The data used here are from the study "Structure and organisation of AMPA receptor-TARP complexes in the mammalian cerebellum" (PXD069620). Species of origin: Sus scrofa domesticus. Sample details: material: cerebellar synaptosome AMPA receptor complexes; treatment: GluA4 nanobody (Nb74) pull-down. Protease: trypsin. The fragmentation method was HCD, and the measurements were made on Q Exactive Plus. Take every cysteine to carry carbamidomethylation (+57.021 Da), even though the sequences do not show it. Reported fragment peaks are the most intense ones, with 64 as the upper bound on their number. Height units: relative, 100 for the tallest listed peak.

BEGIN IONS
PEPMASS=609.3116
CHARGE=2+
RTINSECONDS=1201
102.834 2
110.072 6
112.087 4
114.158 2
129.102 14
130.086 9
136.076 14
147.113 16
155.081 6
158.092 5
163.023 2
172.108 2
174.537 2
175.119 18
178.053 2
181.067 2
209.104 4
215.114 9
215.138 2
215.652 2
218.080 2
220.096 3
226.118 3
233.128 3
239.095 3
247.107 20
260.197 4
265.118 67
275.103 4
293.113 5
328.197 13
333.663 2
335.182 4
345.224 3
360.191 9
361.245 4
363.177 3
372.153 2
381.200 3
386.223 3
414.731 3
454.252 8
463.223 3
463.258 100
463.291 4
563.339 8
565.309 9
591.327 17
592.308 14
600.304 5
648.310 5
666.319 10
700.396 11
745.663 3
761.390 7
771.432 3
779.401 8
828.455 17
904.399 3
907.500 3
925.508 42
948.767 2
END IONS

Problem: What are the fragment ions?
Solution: y9++ (463.258); a2+ (265.118); y9+ (925.508); y8+ (828.455); y1+ (147.113); y1-H2O+ (129.102); imm(Y) (136.076); y6+ (700.396); y1-NH3+ (130.086); y9-H2O++ (454.252); y5+ (563.339); imm(H) (110.072); int(PG) (155.081); p-H2O++ (600.304); b2+ (293.113); b2-H2O+ (275.103); int(AH) (209.104); y3+ (361.245); y2+ (260.197); y7+ (771.432); y9-H2O+ (907.500); int(PGA) (226.118); y7++ (386.223); int(PGAH) (363.177); y8++ (414.731); int(TI) (215.138); b3-H2O+ (372.153)

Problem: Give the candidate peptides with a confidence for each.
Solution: EYPGAHTTTIK - 99%